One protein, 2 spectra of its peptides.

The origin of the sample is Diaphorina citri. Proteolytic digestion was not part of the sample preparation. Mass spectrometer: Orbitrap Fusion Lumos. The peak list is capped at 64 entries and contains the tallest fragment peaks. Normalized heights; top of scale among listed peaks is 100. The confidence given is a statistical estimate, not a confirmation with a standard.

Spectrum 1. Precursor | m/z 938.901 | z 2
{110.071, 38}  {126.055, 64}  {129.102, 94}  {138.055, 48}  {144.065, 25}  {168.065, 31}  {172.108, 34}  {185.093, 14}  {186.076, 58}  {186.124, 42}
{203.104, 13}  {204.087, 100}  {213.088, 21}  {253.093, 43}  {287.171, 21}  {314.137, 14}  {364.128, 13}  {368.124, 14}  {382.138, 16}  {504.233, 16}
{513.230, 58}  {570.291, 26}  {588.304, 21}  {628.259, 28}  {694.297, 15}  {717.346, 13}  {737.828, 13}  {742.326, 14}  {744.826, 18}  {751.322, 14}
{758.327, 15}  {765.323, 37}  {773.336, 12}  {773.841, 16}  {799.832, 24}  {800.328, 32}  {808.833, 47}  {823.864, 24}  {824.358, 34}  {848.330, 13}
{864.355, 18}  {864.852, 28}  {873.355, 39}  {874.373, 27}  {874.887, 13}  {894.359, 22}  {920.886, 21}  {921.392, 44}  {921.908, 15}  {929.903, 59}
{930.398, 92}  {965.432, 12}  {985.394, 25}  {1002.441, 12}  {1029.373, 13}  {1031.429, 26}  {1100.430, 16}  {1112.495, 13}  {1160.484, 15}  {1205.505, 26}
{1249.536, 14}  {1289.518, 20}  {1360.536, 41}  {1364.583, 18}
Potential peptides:
1) ETTGKAEEHEHDHDEL, probability 0.99
Fragment matches:
513.23 y4
628.26 y5
765.32 y6
894.36 y7
1031.43 y8
1289.52 y10
1360.54 y11
744.83 y12(2+)
773.34 y13(2+)
823.86 y14(2+)
874.37 y15(2+)
588.30 b6
717.35 b7
1112.50 b10
1249.54 b11
1364.58 b12
751.32 b13(2+)
808.83 b14(2+)
873.36 b15(2+)
213.09 b2-H2O
314.14 b3-H2O
570.29 b6-H2O
965.43 b9-H2O
742.33 b13-H2O(2+)
799.83 b14-H2O(2+)
800.33 b14-NH3(2+)
864.36 b15-H2O(2+)
864.85 b15-NH3(2+)
203.10 a2
929.90 parent-H2O(2+)
930.40 parent-NH3(2+)
186.12 int(GK)
253.09 int(HD)
287.17 int(TGK)
364.13 int(EHD-H2O)
368.12 int(DHD)
382.14 int(EHD)
110.07 H immonium
773.84 y13(2+) 13C
824.36 y14(2+) 13C

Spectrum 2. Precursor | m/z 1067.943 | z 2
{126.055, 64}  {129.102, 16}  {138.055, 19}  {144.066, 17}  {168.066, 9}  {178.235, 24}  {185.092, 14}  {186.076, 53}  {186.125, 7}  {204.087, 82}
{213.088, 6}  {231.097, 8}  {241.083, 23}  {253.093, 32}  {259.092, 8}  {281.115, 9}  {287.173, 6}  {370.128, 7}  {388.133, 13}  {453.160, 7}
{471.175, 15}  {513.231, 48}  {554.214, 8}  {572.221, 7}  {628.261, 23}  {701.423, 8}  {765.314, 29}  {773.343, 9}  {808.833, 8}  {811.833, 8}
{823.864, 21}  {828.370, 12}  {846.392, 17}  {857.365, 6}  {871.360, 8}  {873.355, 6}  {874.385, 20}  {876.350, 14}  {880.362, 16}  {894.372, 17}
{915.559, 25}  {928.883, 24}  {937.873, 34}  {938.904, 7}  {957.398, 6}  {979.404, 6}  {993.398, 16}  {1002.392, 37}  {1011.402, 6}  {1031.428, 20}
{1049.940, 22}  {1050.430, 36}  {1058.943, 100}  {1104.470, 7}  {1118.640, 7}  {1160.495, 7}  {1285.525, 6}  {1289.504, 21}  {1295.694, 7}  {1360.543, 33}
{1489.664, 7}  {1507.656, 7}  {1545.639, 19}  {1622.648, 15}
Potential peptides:
1) EEETTGKAEEHEHDHDEL, probability 0.99
Fragment matches:
513.23 y4
628.26 y5
765.31 y6
894.37 y7
1031.43 y8
1289.50 y10
1360.54 y11
1545.64 y13
773.34 y13(2+)
823.86 y14(2+)
874.39 y15(2+)
938.90 y16(2+)
259.09 b2
388.13 b3
846.39 b8
1104.47 b10
1507.66 b13
1622.65 b14
811.83 b14(2+)
880.36 b15(2+)
937.87 b16(2+)
1002.39 b17(2+)
876.35 y7-H2O
241.08 b2-H2O
370.13 b3-H2O
471.18 b4-H2O
572.22 b5-H2O
828.37 b8-H2O
957.40 b9-H2O
871.36 b15-H2O(2+)
928.88 b16-H2O(2+)
993.40 b17-H2O(2+)
231.10 a2
1058.94 parent-H2O(2+)
186.13 int(GK)
253.09 int(HD)
287.17 int(TGK)

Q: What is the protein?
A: Calreticulin (LOC103507061, A0A3Q0IT49).

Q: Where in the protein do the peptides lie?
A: EEETTGKAEEHEHDHDEL (362-379), ETTGKAEEHEHDHDEL (364-379).

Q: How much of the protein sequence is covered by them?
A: The peptides include 18 of the 379 residues of the protein (5%).